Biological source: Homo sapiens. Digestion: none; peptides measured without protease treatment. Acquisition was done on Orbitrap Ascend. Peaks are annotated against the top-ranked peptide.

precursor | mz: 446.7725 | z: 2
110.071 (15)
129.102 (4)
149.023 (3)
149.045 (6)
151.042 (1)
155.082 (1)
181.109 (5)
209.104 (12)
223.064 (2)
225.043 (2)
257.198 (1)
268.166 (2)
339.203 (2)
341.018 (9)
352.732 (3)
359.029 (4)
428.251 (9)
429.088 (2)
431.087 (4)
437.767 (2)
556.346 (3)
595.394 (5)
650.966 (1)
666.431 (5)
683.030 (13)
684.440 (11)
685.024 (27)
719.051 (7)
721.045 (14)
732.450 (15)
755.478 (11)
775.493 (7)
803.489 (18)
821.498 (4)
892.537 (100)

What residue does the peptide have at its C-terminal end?
It is alanine (A).

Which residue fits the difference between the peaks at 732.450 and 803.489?
Gap: 71.039 | Match: alanine (A) | Residue mass: 71.037

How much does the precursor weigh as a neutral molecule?
Evaluating 2 × (m/z − 1.00728) gives 891.530 Da.

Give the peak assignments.
110.071  immonium H
181.109  a2
209.104  b2
268.166  int. PGL
339.203  int. PGLA
428.251  y5
437.767  p-H2O²⁺
556.346  y6
684.440  y7
732.450  b7
755.478  y8
775.493  a8
803.489  b8
892.537  p

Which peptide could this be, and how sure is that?
HAKKPGLAA - almost certain, 99%

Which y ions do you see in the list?
y5, y6, y7 and y8.

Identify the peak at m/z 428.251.
m/z 428.251, ion y5, the last 5 residues (PGLAA), charge 1+.

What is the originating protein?
Mitogen-activated protein kinase kinase kinase kinase 5 (MAP4K5, Q9Y4K4), residues 586 to 594.

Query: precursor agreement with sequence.
The error is +1.6 ppm relative to the theoretical m/z of 446.7718.